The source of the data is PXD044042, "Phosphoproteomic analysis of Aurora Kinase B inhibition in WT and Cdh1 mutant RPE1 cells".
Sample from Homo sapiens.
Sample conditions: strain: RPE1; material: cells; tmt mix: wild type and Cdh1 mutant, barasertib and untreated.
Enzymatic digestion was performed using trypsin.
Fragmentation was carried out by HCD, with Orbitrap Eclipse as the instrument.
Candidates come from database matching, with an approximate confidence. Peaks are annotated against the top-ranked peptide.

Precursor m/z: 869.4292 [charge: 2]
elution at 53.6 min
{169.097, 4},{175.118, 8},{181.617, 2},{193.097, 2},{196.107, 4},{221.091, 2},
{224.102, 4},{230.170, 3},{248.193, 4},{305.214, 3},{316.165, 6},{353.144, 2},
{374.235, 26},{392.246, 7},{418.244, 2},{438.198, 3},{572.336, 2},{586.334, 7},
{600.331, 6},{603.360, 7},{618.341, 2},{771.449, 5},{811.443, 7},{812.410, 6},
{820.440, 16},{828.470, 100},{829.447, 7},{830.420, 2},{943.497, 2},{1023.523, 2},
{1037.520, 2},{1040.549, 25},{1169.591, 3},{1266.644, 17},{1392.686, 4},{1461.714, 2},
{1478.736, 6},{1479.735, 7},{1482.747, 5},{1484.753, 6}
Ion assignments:
- 828.470: y8
- 1040.549: y10
- 1266.644: y12
- 820.440: precursor-98^2
- 175.118: y1
- 811.443: y8-17
- 586.334: y5-17
- 603.360: y5
- 600.331: b3-98
- 812.410: b5-98
- 316.165: int(PAF)
- 771.449: y7
- 169.097: int(PA)
- 438.198: int(PDGPA)
- 305.214: intact tag
- 1169.591: y11
- 1023.523: y10-17
- 943.497: y9
- 418.244: y3-17
- 1037.520: b8-98
Best hit: [+304.2071]-S[+79.9663]PEPDGPAPAFLR [near certain]
Theoretical neutral mass: 1736.8459 Da; Share of listed intensity explained: 70%; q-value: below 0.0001; From protein: Centrosomal protein of 170 kDa protein B (CEP170B, Q9Y4F5); Organism: Homo sapiens; Order taken from the database: P7-A8, P9-L12